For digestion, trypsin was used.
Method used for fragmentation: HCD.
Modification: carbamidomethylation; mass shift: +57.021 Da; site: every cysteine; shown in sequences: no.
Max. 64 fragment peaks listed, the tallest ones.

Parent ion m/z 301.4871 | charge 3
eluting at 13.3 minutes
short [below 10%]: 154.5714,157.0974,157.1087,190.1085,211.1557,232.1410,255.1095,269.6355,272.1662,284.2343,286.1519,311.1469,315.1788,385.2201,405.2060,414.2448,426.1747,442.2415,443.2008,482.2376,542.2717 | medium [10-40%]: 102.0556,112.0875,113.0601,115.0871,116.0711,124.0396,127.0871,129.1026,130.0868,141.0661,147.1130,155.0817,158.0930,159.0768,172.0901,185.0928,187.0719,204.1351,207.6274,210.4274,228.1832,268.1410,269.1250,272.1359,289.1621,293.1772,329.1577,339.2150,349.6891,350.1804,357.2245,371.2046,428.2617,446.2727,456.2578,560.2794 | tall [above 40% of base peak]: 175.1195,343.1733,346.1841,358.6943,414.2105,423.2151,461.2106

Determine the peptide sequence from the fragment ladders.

The neutral mass calculated from the precursor m/z 301.4871 and charge 3+ is 901.439 Da.

For the y series, read from the C-terminus and start from water plus a proton (19.018):
y1 175.1195: +156.1017 = R
y2 289.1621: +114.0426 = N
y3 346.1841: +57.0220 = G
y4 461.2106: +115.0265 = D
y5 560.2794: +99.0688 = V
Difference between MH+ and the last y ion: 342.17 = a gap, perhaps R + W

b fragments, read from the N-terminus, starting with one proton (1.007):
b 187.0719: +186.0646 = a gap, perhaps W, or A + D, or E + G
b 343.1733: +156.1014 = R
b 442.2415: +99.0682 = V

Putting the steps together: <186.0646>RVDGNR. This is not a full sequence.

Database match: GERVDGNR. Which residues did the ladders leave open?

186.0646 = GE (calculated 186.064)
Calculated mass 901.437 Da; observed 901.439 Da.

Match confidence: almost certain
Peak identities:
175.12	y1
289.16	y2
346.18	y3
461.21	y4
560.28	y5
358.69	y6²⁺
423.22	y7²⁺
187.07	b2
343.17	b3
172.09	b3²⁺
442.24	b4
157.11	y1-H2O
158.09	y1-NH3
272.14	y2-NH3
329.16	y3-NH3
443.20	y4-H2O
542.27	y5-H2O
349.69	y6-H2O²⁺
350.18	y6-NH3²⁺
414.21	y7-H2O²⁺
159.08	a2
315.18	a3
414.24	a4
268.14	int(ER-H2O)
286.15	int(ER)
371.20	int(RVD)
385.22	int(ERV)
102.06	immonium E
112.09	immonium R-NH3